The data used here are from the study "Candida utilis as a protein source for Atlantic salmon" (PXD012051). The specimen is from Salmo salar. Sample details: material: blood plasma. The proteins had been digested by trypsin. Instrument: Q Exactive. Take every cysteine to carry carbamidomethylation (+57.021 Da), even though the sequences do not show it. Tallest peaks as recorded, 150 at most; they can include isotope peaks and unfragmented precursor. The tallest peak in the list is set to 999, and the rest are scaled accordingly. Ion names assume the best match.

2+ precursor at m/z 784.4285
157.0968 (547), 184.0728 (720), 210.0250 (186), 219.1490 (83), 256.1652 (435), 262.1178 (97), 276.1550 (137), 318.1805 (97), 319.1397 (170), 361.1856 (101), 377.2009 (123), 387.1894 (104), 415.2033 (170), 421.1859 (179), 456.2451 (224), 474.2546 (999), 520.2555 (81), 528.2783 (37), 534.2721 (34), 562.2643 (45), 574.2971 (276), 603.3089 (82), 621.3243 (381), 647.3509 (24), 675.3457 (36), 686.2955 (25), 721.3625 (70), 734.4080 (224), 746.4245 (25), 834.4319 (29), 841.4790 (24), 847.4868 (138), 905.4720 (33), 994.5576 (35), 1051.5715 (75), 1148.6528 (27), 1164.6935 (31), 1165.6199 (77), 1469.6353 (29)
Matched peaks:
276.1550	y2
377.2009	y3
474.2546	y4
621.3243	y5
734.4080	y6
847.4868	y7
994.5576	y8
1051.5715	y9
1165.6199	y10
157.0968	b1
256.1652	b2
574.2971	b5
721.3625	b6
456.2451	y4-H2O
603.3089	y5-H2O
262.1178	internal FN
318.1805	internal GFL
319.1397	internal FNG
361.1856	internal VFN
ID: (+43.01)-IVFNGFLLFPTEK
Assignment confidence: very likely
Theoretical neutral mass: 1566.8446 Da
Precursor error: -1.4 ppm
Backbone bonds with an ion: 11 of 12
Source protein: Complement C1q subcomponent subunit C (C1QC, B5X3K9)
Position in protein: 235-247
Organism: Salmo salar
Observed mass: 1566.842 Da